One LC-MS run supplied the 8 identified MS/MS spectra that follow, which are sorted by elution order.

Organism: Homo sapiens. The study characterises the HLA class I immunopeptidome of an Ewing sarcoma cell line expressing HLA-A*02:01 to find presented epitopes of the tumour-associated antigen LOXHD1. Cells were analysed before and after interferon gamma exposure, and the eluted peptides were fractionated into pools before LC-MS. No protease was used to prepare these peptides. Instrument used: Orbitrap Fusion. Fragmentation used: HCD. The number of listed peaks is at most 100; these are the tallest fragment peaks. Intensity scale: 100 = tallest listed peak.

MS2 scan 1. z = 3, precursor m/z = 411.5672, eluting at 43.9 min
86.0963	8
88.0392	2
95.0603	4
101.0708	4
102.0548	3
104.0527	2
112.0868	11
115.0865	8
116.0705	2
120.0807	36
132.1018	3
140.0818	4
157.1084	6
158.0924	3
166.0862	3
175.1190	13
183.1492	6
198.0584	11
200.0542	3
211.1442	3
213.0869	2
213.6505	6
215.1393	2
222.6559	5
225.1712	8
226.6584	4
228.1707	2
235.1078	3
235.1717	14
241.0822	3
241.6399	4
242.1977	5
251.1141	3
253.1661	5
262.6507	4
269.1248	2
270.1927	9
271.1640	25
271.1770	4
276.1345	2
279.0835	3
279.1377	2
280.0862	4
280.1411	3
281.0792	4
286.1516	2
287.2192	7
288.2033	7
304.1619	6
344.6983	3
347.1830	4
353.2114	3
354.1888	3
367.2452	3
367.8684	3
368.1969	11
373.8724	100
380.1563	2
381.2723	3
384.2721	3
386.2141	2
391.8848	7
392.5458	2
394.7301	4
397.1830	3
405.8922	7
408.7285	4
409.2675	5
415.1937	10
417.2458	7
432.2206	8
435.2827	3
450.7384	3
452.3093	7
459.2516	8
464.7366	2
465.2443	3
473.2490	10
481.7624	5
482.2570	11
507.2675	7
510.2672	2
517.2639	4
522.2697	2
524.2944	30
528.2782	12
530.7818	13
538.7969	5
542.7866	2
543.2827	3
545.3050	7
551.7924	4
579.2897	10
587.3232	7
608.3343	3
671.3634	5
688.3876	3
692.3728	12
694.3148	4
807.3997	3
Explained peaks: 132.1018 = y1; 288.2033 = y2; 417.2458 = y3; 545.3050 = y4; 692.3728 = y5; 807.3997 = y6; 482.2570 = y7++; 538.7969 = y8++; 270.1927 = b2; 213.6505 = b3++; 271.1640 = b4++; 688.3876 = b5; 344.6983 = b5++; 408.7285 = b6++; 473.2490 = b7++; 271.1770 = y2-NH3; 528.2782 = y4-NH3; 253.1661 = b2-NH3; 409.2675 = b3-NH3; 524.2944 = b4-NH3; 262.6507 = b4-NH3++; 671.3634 = b5-NH3; 464.7366 = b7-NH3++; 542.7866 = b8-NH3++; 242.1977 = a2; 405.8922 = parent-NH3+++; 86.0963 = imm L/I; 88.0392 = imm D; 101.0708 = imm Q; 102.0548 = imm E; 112.0868 = imm R-NH3; 120.0807 = imm F
Possible peptides:
* RLRDFQERL | very high, 99%

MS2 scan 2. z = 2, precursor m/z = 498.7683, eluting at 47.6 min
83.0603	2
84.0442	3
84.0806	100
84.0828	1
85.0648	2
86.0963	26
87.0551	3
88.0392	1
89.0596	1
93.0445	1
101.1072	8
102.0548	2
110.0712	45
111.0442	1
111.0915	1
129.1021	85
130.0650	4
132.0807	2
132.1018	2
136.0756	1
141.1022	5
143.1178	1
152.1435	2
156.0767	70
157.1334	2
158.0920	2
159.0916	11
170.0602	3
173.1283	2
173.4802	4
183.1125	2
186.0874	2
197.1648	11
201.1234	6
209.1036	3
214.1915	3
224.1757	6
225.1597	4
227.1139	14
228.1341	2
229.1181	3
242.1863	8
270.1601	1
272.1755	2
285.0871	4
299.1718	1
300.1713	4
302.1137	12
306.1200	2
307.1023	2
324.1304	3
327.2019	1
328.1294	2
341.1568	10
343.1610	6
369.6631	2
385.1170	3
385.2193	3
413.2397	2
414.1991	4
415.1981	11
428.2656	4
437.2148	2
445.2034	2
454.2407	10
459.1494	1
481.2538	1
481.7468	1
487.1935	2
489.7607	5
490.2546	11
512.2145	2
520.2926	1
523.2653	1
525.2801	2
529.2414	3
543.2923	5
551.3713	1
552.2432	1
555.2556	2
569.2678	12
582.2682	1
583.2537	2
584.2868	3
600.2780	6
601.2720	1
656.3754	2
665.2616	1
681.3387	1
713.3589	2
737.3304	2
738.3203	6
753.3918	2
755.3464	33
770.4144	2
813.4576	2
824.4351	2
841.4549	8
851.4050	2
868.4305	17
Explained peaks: 156.0767 = y1; 227.1139 = y2; 341.1568 = y3; 454.2407 = y4; 569.2678 = y5; 755.3464 = y6; 868.4305 = y7; 242.1863 = b2; 428.2656 = b3; 543.2923 = b4; 656.3754 = b5; 770.4144 = b6; 841.4549 = b7; 209.1036 = y2-H2O; 324.1304 = y3-NH3; 437.2148 = y4-NH3; 552.2432 = y5-NH3; 737.3304 = y6-H2O; 738.3203 = y6-NH3; 369.6631 = y6-NH3++; 851.4050 = y7-NH3; 224.1757 = b2-H2O; 225.1597 = b2-NH3; 525.2801 = b4-H2O; 753.3918 = b6-NH3; 824.4351 = b7-NH3; 101.1072 = a1; 214.1915 = a2; 813.4576 = a7; 489.7607 = parent-H2O++; 490.2546 = parent-NH3++; 158.0920 = int. NA-CO; 186.0874 = int. NA; 201.1234 = int. DI-CO; 228.1341 = int. IN; 229.1181 = int. DI; 272.1755 = int. LW-CO; 299.1718 = int. INA; 300.1713 = int. LW; 302.1137 = int. WD; 343.1610 = int. DIN; 414.1991 = int. DINA; 415.1981 = int. LWD; 529.2414 = int. WDIN; 84.0806 = imm K-NH3; 86.0963 = imm L/I; 87.0551 = imm N; 88.0392 = imm D; 110.0712 = imm H; 159.0916 = imm W
Possible peptides:
* KLWDINAH | very high, 99%

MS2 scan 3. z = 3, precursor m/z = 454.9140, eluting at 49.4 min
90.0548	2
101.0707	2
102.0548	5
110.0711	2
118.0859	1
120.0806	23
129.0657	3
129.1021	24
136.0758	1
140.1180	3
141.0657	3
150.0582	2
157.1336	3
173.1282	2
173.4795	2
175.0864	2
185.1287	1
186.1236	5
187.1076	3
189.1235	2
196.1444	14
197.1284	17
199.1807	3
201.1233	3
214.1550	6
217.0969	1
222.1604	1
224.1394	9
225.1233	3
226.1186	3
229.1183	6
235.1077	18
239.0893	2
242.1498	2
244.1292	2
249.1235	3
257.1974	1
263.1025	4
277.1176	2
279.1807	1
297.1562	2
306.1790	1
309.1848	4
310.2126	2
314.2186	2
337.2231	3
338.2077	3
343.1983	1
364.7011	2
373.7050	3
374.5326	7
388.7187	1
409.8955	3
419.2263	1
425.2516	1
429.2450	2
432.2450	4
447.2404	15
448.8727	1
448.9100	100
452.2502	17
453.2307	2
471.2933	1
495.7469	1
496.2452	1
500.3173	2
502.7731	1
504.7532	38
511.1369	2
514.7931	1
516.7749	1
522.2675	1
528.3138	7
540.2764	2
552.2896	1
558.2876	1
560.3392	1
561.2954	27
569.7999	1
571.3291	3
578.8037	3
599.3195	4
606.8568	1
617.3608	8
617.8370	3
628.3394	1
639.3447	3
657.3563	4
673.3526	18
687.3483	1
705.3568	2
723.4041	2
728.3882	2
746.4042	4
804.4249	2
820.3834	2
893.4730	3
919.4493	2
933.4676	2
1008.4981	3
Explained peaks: 90.0548 = y1; 189.1235 = y2; 432.2450 = y4; 560.3392 = y5; 617.3608 = y6; 309.1848 = y6++; 746.4042 = y7; 373.7050 = y7++; 893.4730 = y8; 447.2404 = y8++; 1008.4981 = y9; 504.7532 = y9++; 561.2954 = y10++; 374.5326 = y10+++; 617.8370 = y11++; 242.1498 = b2; 728.3882 = y7-H2O; 364.7011 = y7-H2O++; 495.7469 = y9-H2O++; 496.2452 = y9-NH3++; 552.2896 = y10-H2O++; 224.1394 = b2-H2O; 225.1233 = b2-NH3; 337.2231 = b3-H2O; 338.2077 = b3-NH3; 452.2502 = b4-H2O; 453.2307 = b4-NH3; 599.3195 = b5-H2O; 578.8037 = b10-H2O++; 628.3394 = b11-H2O++; 101.0707 = a1; 214.1550 = a2; 448.9100 = parent-H2O+++; 186.1236 = int. GK; 201.1233 = int. ID-CO; 229.1183 = int. ID; 235.1077 = int. DF-CO; 244.1292 = int. KD; 249.1235 = int. FE-CO; 257.1974 = int. KK; 263.1025 = int. DF; 277.1176 = int. FE; 314.2186 = int. GKK; 343.1983 = int. KDV; 429.2450 = int. GKKD; 471.2933 = int. KKDV; 102.0548 = imm E; 120.0806 = imm F
Possible peptides:
* QLIDFEGKKDVA | very high, 99%

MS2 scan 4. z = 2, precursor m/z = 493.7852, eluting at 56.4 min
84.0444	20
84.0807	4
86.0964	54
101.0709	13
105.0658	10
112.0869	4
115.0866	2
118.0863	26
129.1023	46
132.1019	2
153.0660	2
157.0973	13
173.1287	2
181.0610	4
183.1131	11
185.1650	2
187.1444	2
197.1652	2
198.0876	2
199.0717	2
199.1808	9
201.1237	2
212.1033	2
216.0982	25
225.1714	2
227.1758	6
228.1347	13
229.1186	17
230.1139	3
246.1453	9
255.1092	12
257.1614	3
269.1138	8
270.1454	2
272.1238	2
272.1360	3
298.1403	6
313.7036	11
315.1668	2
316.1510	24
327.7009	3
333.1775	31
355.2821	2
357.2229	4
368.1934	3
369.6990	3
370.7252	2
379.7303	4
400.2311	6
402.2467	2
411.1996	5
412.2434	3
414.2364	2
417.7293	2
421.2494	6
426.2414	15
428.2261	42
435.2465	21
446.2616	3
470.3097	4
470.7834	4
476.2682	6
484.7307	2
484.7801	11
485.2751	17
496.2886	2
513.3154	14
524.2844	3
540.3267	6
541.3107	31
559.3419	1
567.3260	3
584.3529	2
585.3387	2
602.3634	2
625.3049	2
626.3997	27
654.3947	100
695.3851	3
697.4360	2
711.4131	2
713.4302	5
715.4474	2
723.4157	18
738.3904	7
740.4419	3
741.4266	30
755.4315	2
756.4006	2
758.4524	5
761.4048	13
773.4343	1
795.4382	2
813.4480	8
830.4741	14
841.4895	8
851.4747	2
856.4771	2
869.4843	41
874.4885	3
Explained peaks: 118.0863 = y1; 246.1453 = y2; 333.1775 = y3; 446.2616 = y4; 559.3419 = y5; 715.4474 = y6; 830.4741 = y7; 157.0973 = b2; 272.1238 = b3; 428.2261 = b4; 541.3107 = b5; 654.3947 = b6; 327.7009 = b6++; 741.4266 = b7; 869.4843 = b8; 435.2465 = b8++; 228.1347 = y2-H2O; 229.1186 = y2-NH3; 315.1668 = y3-H2O; 316.1510 = y3-NH3; 697.4360 = y6-H2O; 813.4480 = y7-NH3; 411.1996 = b4-NH3; 524.2844 = b5-NH3; 723.4157 = b7-H2O; 851.4747 = b8-H2O; 426.2414 = b8-H2O++; 129.1023 = a2; 400.2311 = a4; 513.3154 = a5; 626.3997 = a6; 713.4302 = a7; 841.4895 = a8; 484.7801 = parent-H2O++; 485.2751 = parent-NH3++; 173.1287 = int. IS-CO; 183.1131 = int. IS-H2O; 198.0876 = int. SQ-H2O; 199.1808 = int. II-CO; 201.1237 = int. IS; 216.0982 = int. SQ; 227.1758 = int. II; 272.1360 = int. DR; 470.3097 = int. RIIS; 84.0444 = imm Q-NH3; 86.0964 = imm L/I; 101.0709 = imm Q; 112.0869 = imm R-NH3
Possible peptides:
* GVDRIISQV | very high, 99%

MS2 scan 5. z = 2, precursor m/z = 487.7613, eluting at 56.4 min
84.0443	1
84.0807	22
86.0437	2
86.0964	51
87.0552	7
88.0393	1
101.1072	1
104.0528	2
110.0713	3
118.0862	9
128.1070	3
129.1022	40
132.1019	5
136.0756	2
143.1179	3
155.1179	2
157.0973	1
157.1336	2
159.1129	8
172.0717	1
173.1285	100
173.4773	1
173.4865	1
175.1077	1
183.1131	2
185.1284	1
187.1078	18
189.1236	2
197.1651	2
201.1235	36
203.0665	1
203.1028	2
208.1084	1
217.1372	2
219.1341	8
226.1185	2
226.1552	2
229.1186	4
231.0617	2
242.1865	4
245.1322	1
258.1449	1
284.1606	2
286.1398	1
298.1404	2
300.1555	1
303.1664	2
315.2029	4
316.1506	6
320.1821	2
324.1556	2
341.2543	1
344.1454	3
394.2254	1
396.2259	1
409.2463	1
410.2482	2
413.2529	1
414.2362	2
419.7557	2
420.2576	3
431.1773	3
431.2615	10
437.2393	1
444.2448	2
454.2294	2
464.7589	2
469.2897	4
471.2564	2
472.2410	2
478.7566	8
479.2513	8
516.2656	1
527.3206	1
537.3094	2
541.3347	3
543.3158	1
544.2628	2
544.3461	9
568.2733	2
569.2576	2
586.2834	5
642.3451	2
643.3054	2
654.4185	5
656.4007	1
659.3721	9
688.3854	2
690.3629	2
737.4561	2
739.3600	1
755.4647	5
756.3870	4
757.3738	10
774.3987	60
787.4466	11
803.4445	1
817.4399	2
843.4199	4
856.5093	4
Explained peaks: 132.1019 = y1; 189.1236 = y2; 303.1664 = y3; 431.2615 = y4; 544.3461 = y5; 659.3721 = y6; 774.3987 = y7; 444.2448 = y8++; 201.1235 = b2; 316.1506 = b3; 431.1773 = b4; 544.2628 = b5; 843.4199 = b8; 286.1398 = y3-NH3; 413.2529 = y4-H2O; 414.2362 = y4-NH3; 527.3206 = y5-NH3; 642.3451 = y6-NH3; 756.3870 = y7-H2O; 757.3738 = y7-NH3; 183.1131 = b2-H2O; 298.1404 = b3-H2O; 173.1285 = a2; 516.2656 = a5; 478.7566 = parent-H2O++; 479.2513 = parent-NH3++; 172.0717 = int. NG; 203.0665 = int. DD-CO; 229.1186 = int. LD; 231.0617 = int. DD; 242.1865 = int. LK; 344.1454 = int. LDD; 471.2564 = int. DLKN; 472.2410 = int. DDLK; 84.0807 = imm K-NH3; 86.0964 = imm L/I; 87.0552 = imm N; 88.0393 = imm D; 101.1072 = imm K
Possible peptides:
* SLDDLKNGI | very high, 99%

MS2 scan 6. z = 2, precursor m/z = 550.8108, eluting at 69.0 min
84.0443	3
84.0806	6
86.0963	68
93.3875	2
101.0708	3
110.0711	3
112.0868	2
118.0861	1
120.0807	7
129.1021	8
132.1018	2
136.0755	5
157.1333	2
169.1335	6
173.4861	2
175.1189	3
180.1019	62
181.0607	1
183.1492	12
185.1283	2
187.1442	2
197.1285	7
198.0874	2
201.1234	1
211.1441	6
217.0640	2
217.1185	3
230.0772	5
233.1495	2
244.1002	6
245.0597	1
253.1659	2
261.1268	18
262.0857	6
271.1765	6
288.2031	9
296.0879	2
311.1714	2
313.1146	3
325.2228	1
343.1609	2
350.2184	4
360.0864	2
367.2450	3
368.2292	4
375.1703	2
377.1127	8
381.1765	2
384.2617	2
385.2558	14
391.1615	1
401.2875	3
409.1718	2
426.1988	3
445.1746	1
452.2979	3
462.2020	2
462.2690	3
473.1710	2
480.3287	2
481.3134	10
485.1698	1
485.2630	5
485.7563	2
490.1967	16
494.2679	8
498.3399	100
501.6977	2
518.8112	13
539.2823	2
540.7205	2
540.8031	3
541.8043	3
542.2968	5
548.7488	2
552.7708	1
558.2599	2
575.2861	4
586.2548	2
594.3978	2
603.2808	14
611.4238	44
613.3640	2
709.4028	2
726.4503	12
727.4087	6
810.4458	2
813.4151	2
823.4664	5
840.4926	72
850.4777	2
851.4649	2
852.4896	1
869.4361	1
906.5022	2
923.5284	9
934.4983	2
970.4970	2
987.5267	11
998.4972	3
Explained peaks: 132.1018 = y1; 288.2031 = y2; 401.2875 = y3; 498.3399 = y4; 611.4238 = y5; 726.4503 = y6; 840.4926 = y7; 987.5267 = y8; 494.2679 = y8++; 261.1268 = b2; 375.1703 = b3; 490.1967 = b4; 603.2808 = b5; 813.4151 = b7; 485.2630 = b8++; 271.1765 = y2-NH3; 384.2617 = y3-NH3; 480.3287 = y4-H2O; 481.3134 = y4-NH3; 594.3978 = y5-NH3; 823.4664 = y7-NH3; 923.5284 = y8-CH4SO; 970.4970 = y8-NH3; 462.2690 = y8-CH4SO++; 485.7563 = y8-NH3++; 197.1285 = b2-CH4SO; 311.1714 = b3-CH4SO; 426.1988 = b4-CH4SO; 473.1710 = b4-NH3; 539.2823 = b5-CH4SO; 586.2548 = b5-NH3; 462.2020 = a4; 575.2861 = a5; 518.8112 = parent-CH4SO++; 541.8043 = parent-H2O++; 542.2968 = parent-NH3++; 183.1492 = int. IP-CO; 211.1441 = int. IP; 230.0772 = int. ND; 262.0857 = int. M[Oxidation]N; 343.1609 = int. NDI; 367.2450 = int. PIR; 377.1127 = int. M[Oxidation]ND; 86.0963 = imm L/I; 112.0868 = imm R-NH3
Possible peptides:
* IM[Oxidation]NDIPIRL | very high, 99%

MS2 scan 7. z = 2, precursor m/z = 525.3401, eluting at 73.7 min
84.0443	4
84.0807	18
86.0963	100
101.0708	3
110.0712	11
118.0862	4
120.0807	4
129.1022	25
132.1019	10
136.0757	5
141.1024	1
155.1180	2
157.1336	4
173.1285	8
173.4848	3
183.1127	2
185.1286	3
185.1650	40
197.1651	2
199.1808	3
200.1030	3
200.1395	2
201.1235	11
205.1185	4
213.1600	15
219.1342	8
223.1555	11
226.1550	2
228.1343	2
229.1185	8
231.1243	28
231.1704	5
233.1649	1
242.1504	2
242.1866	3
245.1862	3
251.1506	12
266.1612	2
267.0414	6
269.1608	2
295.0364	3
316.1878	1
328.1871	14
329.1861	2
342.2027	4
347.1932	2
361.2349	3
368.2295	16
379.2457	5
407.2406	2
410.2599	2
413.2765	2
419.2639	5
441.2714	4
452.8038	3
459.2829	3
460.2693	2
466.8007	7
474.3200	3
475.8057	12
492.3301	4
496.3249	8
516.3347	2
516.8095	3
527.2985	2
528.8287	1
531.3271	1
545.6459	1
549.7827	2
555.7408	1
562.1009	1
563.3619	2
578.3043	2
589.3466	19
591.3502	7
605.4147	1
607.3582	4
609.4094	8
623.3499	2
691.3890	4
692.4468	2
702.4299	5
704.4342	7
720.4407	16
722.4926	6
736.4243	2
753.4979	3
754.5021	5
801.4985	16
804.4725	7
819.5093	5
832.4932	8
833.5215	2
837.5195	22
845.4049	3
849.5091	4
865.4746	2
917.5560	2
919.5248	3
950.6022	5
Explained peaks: 118.0862 = y1; 231.1704 = y2; 368.2295 = y3; 496.3249 = y4; 609.4094 = y5; 722.4926 = y6; 837.5195 = y7; 419.2639 = y7++; 950.6022 = y8; 475.8057 = y8++; 213.1600 = b2; 328.1871 = b3; 441.2714 = b4; 819.5093 = b7; 410.2599 = b7++; 466.8007 = b8++; 801.4985 = b7-H2O; 185.1650 = a2; 413.2765 = a4; 516.3347 = parent-H2O++; 201.1235 = int. LD-CO; 223.1555 = int. HI-CO; 229.1185 = int. LD; 242.1866 = int. IK; 251.1506 = int. HI; 266.1612 = int. KH; 342.2027 = int. LDI; 379.2457 = int. IKH; 492.3301 = int. IIKH; 84.0807 = imm K-NH3; 86.0963 = imm L/I; 110.0712 = imm H
Possible peptides:
* VLDIIKHIV | very high, 99%
Probable co-eluting peptide: KVYSLIQSL (2+, m/z 525.81): 132.1019 = y1; 219.1342 = y2; 347.1932 = y3; 591.3502 = b5; 704.4342 = b6; 832.4932 = b7; 919.5248 = b8

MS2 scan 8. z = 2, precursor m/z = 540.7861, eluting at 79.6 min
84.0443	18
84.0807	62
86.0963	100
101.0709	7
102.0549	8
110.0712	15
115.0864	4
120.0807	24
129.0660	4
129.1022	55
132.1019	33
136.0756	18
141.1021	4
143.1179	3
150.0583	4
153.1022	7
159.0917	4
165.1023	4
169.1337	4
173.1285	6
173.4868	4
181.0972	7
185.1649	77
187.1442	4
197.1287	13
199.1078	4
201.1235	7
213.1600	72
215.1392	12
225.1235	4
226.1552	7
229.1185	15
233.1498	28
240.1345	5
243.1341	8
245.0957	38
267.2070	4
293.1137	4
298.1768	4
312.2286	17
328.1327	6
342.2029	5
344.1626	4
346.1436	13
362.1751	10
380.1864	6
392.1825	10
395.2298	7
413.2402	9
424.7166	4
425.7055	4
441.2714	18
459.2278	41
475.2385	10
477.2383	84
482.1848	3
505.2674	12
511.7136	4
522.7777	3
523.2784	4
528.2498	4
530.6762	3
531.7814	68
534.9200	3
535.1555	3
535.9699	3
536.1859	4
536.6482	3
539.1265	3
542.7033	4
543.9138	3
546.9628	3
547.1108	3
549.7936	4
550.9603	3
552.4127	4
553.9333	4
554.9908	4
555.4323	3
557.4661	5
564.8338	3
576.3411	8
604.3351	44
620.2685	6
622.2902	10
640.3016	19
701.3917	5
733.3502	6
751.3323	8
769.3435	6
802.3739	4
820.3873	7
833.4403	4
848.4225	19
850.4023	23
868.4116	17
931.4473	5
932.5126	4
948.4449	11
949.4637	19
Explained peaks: 132.1019 = y1; 233.1498 = y2; 380.1864 = y3; 477.2383 = y4; 640.3016 = y5; 769.3435 = y6; 868.4116 = y7; 213.1600 = b2; 312.2286 = b3; 441.2714 = b4; 604.3351 = b5; 701.3917 = b6; 848.4225 = b7; 949.4637 = b8; 215.1392 = y2-H2O; 362.1751 = y3-H2O; 413.2402 = y4-CH4SO; 459.2278 = y4-H2O; 622.2902 = y5-H2O; 751.3323 = y6-H2O; 850.4023 = y7-H2O; 185.1649 = a2; 576.3411 = a5; 531.7814 = parent-H2O++; 201.1235 = int. VE-CO; 229.1185 = int. VE; 245.0957 = int. PM[Oxidation]; 293.1137 = int. EY; 328.1327 = int. PM[Oxidation]T-H2O; 342.2029 = int. LVE; 346.1436 = int. PM[Oxidation]T; 392.1825 = int. VEY; 505.2674 = int. LVEY; 84.0443 = imm E-H2O; 86.0963 = imm L/I; 102.0549 = imm E; 136.0756 = imm Y
Possible peptides:
* VLVEYPM[Oxidation]TL | very high, 99%